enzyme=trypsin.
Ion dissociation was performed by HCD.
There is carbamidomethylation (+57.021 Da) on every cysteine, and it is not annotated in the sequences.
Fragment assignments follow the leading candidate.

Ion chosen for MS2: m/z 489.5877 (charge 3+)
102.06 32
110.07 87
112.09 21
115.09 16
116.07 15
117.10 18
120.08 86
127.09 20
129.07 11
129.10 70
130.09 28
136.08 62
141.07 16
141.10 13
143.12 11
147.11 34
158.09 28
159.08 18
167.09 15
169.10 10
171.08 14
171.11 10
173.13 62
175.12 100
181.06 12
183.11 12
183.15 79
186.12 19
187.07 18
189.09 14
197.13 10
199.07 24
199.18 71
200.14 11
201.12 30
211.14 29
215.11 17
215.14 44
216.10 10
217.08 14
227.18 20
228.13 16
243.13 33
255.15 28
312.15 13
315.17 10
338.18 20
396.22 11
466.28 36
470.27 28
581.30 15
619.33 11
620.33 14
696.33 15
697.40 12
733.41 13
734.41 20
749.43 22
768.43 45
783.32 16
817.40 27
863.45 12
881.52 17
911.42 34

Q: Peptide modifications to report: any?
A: The answer is no.

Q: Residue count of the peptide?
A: 12 residues in total.

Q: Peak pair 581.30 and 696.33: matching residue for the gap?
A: Gap 115.03: aspartate (D), residue mass 115.03.

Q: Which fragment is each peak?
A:
199.18,a2
129.10,y1-H2O
136.08,imm(Y)
466.28,y3
147.11,y1
911.42,y7
102.06,imm(E)
130.09,y1-NH3
112.09,imm(R-NH3)
227.18,b2
581.30,y4
696.33,y5

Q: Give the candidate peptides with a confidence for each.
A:
1) LLESLSQDDYRK - firm